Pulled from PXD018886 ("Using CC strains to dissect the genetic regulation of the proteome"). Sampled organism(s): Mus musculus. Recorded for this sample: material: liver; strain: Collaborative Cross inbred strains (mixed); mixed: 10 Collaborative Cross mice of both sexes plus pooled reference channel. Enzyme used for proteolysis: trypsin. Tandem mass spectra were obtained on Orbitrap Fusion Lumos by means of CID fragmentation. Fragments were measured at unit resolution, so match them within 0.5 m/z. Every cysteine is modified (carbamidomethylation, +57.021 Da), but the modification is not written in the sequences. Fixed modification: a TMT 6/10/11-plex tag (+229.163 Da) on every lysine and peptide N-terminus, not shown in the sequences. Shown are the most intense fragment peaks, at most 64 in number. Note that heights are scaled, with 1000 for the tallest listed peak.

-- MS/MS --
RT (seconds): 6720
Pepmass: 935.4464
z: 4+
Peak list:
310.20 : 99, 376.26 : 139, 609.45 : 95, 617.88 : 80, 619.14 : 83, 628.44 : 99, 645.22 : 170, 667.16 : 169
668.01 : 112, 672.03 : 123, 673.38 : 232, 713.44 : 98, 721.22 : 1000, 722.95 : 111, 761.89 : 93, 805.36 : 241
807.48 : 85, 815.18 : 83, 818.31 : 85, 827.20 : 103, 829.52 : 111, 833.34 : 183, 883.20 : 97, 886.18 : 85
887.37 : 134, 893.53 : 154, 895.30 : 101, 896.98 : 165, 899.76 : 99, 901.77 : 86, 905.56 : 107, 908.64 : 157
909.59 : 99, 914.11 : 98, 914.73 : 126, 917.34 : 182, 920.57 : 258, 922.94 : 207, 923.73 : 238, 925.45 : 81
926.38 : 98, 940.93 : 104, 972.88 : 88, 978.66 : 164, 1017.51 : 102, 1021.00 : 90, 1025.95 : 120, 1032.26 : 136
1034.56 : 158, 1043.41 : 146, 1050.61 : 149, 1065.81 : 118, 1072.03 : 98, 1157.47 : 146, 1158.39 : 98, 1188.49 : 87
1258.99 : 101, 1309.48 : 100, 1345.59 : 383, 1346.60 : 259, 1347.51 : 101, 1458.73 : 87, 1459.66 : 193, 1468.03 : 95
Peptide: NYDGDVQSDSVAQGYGSLGM[+15.9949]MTSVLICPDGK
Conf.: 55%
Runners-up: NYDGDVQSDSVAQGYGSLGMM[+15.9949]TSVLICPDGK (35%)
The fragments leave the site open.
From protein: Isocitrate dehydrogenase [NADP] cytoplasmic (Idh1, O88844) | Neutral mass: 3737.756 Da
Peak assignments (top candidate):
- y1, 376.26
- y4, 645.22
- y5, 805.36
- y9^2+, 609.45
- y22^2+, 1258.99
- b6, 893.53
- b18^2+, 1043.41
- b19^2+, 1072.03
- b26^2+, 1468.03
- b18-H2O^2+, 1034.56
- b24-H2O^2+, 1345.59
- b26-H2O^2+, 1458.73